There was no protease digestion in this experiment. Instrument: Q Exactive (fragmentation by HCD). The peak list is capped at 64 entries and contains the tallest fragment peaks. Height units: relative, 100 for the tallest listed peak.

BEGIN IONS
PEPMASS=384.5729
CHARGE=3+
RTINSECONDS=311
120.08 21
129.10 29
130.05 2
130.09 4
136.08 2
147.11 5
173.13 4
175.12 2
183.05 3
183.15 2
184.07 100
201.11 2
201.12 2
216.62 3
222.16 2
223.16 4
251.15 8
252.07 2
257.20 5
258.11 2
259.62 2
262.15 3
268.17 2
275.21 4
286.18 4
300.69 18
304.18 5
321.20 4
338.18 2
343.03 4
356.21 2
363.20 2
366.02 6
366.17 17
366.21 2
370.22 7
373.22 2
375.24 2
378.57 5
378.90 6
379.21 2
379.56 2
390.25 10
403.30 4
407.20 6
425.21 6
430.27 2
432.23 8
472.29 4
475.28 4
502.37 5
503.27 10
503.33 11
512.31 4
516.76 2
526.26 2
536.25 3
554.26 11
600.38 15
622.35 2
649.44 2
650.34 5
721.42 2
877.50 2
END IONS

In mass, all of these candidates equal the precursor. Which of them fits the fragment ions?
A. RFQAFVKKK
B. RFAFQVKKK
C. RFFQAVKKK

Option A, RFQAFVKKK. b and y ion matches: 11 for A, 7 for B and 7 for C.

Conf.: confident, 99%
Peak labels: 120.08 is immonium F, 129.10 is y1-H2O, 130.09 is y1-NH3, 147.11 is y1, 216.62 is b3++, 257.20 is y2-H2O, 275.21 is y2, 304.18 is b2, 375.24 is internal-FVK, 378.57 is parent-H2O+++, 378.90 is parent-NH3+++, 403.30 is y3, 432.23 is b3, 475.28 is a4, 502.37 is y4, 503.27 is b4, 622.35 is a5, 649.44 is y5, 650.34 is b5, 877.50 is b7
Another precursor seems to contribute: HLSSEPLSRK (3+, m/z 385.22): 251.15 is b2, 338.18 is b3, 390.25 is y3, 425.21 is b4, 503.33 is y4, 554.26 is b5, 600.38 is y5